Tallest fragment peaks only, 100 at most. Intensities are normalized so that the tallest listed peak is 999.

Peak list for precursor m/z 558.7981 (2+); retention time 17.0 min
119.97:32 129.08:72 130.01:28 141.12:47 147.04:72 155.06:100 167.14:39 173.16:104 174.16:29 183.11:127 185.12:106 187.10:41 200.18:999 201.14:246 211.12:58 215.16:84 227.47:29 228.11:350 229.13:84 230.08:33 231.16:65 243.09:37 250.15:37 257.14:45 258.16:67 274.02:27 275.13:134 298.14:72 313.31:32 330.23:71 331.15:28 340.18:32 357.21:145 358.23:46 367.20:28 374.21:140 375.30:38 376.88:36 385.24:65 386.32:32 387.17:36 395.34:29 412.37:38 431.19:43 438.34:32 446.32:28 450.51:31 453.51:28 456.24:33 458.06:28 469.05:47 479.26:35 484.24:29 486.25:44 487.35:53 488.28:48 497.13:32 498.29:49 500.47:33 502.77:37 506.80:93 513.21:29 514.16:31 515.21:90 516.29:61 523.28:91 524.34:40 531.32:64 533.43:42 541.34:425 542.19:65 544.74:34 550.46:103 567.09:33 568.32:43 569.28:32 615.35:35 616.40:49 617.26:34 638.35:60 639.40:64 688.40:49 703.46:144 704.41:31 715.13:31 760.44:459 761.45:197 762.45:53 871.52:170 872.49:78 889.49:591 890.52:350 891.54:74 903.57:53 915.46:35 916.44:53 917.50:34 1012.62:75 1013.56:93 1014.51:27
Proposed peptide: NLEGSEIVQK
Estimated confidence: confident, 99%
Other possibilities: nothing close
Modified residues: none | Calculated monoisotopic mass: 1115.5823 Da | Precursor error: -0.5 ppm | Backbone bonds with an ion: 8 of 9 | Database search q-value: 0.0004 | Protein: Carbamoyl phosphate synthase large chain (carB, B8I773) | Protein positions: 414-423 | Observed mass: 1115.582 Da | Order not fixed by the main ion series: N1-L2
Fragment assignments: 129.08 y1-H2O, 147.04 y1, 200.18 a2, 211.12 b2-NH3, 228.11 b2, 257.14 y2-H2O, 258.16 y2-NH3, 275.13 y2, 340.18 b3-NH3, 357.21 b3, 358.23 b3 isotope, 374.21 y3, 375.30 y3 isotope, 484.24 b5-NH3, 487.35 y4, 616.40 y5, 703.46 y6, 704.41 y6 isotope, 760.44 y7, 761.45 y7 isotope, 871.52 y8-H2O, 889.49 y8, 890.52 y8 isotope

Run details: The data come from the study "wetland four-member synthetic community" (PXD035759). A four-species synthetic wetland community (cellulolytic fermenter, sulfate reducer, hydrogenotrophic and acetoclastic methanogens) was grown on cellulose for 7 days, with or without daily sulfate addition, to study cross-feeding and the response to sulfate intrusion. Recorded for this sample: organism: Ruminiclostridium cellulolyticum + Desulfovibrio vulgaris + Methanospirillum hungatei + Methanosaeta concilii; strain: H10 + Hildenborough + JF-1 + GP6; material: cells (quad-culture cell pellet); medium: modified VM medium with 10 g/L cellulose. For digestion, trypsin was used. Instrument: LTQ Orbitrap Elite, HCD. Expect fragment mass errors of up to 0.5 m/z.